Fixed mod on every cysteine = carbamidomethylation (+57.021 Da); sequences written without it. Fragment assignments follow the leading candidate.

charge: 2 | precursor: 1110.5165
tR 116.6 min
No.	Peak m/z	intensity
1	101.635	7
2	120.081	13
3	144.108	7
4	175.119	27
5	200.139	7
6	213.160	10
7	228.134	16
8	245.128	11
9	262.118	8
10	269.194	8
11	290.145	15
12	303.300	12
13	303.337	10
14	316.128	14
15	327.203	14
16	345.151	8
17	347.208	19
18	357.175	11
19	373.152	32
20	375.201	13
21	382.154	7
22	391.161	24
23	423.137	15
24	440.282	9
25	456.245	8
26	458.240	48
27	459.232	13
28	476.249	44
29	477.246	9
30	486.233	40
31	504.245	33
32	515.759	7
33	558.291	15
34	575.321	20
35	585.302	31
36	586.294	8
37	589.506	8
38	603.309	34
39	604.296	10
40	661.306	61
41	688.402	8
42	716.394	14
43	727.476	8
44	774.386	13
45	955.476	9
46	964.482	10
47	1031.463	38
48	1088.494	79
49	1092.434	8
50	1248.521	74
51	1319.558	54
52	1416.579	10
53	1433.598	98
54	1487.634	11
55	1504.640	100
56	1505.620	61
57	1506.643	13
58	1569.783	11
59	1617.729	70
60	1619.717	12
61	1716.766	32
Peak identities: 1504.640 y13 | 1433.598 y12 | 1088.494 y9 | 1248.521 y10 | 1617.729 y14 | 661.306 y5 | 1319.558 y11 | 476.249 a5 | 486.233 b5-H2O | 1031.463 y8 | 603.309 b6 | 504.245 b5 | 373.152 b4-H2O | 1716.766 y15 | 585.302 b6-H2O | 175.119 y1 | 391.161 b4 | 575.321 a6 | 228.134 internal GGI | 290.145 y2 | 327.203 internal GGIV | 716.394 b7 | 316.128 b3-H2O | 375.201 internal FGGI | 774.386 y6 | 120.081 imm F | 1487.634 y13-NH3 | 213.160 internal IV | 1416.579 y12-NH3 | 955.476 b10-NH3 | 262.118 internal FGG | 688.402 a7
Rank 1: EFGGIVLANACGPCIGQWDR
Assignment confidence: secure, 99%
Monoisotopic mass: 2219.0252 Da; Bond coverage: 13 of 19; Precursor neutral mass: 2219.018 Da; Order taken from the database: E1-G4, P13-C14, G16-W18

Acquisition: Protease used: trypsin. Method used for fragmentation: HCD.